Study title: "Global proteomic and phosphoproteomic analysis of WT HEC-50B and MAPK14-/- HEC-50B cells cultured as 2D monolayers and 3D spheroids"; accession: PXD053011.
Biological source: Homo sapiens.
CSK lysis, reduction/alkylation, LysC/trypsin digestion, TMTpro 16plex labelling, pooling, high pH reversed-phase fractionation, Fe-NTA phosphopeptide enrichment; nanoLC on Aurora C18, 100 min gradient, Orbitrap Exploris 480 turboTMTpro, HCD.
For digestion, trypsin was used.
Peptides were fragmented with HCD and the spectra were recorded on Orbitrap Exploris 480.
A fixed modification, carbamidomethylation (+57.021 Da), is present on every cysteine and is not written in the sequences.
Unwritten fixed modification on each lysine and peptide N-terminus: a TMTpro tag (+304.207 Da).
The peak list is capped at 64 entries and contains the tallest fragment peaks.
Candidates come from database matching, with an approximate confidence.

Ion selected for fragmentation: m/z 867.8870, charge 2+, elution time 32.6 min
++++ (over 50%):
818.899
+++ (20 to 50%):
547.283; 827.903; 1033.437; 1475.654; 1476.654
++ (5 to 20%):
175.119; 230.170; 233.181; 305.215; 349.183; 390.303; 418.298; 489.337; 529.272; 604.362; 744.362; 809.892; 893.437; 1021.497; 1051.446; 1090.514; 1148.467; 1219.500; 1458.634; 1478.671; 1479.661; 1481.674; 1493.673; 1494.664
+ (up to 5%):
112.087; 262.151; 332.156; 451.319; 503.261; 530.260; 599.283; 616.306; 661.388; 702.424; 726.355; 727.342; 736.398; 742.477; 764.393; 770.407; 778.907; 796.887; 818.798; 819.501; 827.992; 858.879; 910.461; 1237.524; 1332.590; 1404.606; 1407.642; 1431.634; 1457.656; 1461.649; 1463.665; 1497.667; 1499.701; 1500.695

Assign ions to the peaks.
175.119 -> y(1) +R | 262.151 -> y(2) +S | 349.183 -> y(3) +S | 547.283 -> y(5) +PT | 418.298 -> b(1) +L | 489.337 -> b(2) +A | 604.362 -> b(3) +D | 764.393 -> b(4) +C | 893.437 -> b(5) +E | 1021.497 -> b(6) +Q | 332.156 -> y(3)-NH3 | 529.272 -> y(5)-H2O | 530.260 -> y(5)-NH3 | 616.306 -> y(6)-H3PO4 | 744.362 -> y(7)-H3PO4 | 1033.437 -> y(9)-H3PO4 | 1148.467 -> y(10)-H3PO4 | 1219.500 -> y(11)-H3PO4 | 1090.514 -> b(7)-H3PO4 | 390.303 -> a(1) | 736.398 -> a(4) | 818.899 -> parent-H3PO4(2+) | 858.879 -> parent-H2O(2+) | 112.087 -> R-NH3 immonium | 305.215 -> tag ion

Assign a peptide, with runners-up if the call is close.
LADCEQS[Phospho]PTSSR (prob. 99%)

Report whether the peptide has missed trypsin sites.
None.

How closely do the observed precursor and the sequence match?
The computed m/z is 867.8881; the error is therefore -1.3 ppm.

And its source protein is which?
Cadherin EGF LAG seven-pass G-type receptor 1 (CELSR1, Q9NYQ6), residues 2954 to 2965.

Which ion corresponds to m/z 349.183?
At m/z 349.183 the ion is y(3), which denotes the last 3 residues (SSR), charge 1+.